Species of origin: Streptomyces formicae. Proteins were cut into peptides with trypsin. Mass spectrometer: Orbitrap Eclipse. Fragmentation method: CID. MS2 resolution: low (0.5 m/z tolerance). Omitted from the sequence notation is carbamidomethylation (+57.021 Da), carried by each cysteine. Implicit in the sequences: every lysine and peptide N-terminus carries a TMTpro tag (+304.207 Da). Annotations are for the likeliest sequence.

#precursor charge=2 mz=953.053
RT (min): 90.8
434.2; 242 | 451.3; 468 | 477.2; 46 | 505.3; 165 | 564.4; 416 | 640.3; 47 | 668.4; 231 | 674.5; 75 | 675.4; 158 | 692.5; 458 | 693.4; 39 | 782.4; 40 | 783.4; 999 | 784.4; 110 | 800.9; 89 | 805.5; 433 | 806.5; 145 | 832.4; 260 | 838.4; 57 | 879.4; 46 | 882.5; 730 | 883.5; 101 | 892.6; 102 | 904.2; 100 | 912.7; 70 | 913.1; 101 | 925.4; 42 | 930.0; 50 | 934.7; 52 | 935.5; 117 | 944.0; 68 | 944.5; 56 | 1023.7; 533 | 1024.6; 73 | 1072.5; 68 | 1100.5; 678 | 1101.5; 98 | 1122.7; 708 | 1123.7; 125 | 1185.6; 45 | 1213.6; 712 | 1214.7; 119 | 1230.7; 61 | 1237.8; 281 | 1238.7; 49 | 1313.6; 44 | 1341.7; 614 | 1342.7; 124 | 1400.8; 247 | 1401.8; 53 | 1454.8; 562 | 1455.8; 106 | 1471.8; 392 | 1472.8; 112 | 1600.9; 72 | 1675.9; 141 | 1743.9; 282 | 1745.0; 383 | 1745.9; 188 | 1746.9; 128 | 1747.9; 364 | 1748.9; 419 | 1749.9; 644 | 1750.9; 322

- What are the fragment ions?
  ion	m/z
y1 +K	451.3
y2 +L	564.4
y3 +Q	692.5
y4 +L	805.5
y6 +AF	1023.7
y7 +V	1122.7
y8 +D	1237.8
y9 +Y	1400.8
y10 +A	1471.8
b1 +E	434.2
b2 +A	505.3
b3 +Y	668.4
b4 +D	783.4
b5 +V	882.5
b7 +AF	1100.5
b8 +L	1213.6
b9 +Q	1341.7
b10 +L	1454.8
y3-H2O	674.5
y3-NH3	675.4
y5-H2O	934.7
b6-H2O	935.5
a2	477.2
a3	640.3
a7	1072.5
a8	1185.6
a9	1313.6
parent-H2O 2+	944.0
y3 iso1	693.4
b4 iso1	784.4
y4 iso1	806.5
b5 iso1	883.5
y6 iso1	1024.6
b7 iso1	1101.5
y7 iso1	1123.7
b8 iso1	1214.7
y8 iso1	1238.7
b9 iso1	1342.7
y9 iso1	1401.8
b10 iso1	1455.8
y10 iso1	1472.8

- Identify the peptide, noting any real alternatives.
  EAYDVAFLQLK 0.99

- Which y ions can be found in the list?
  y1, y2, y3, y4, y6, y7, y8, y9 and y10.

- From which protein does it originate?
  Secreted trypsin-like serine protease (KY5_4673c, A0A291QDB6), residues 135 to 145.

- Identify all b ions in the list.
  b1, b2, b3, b4, b5, b7, b8, b9 and b10.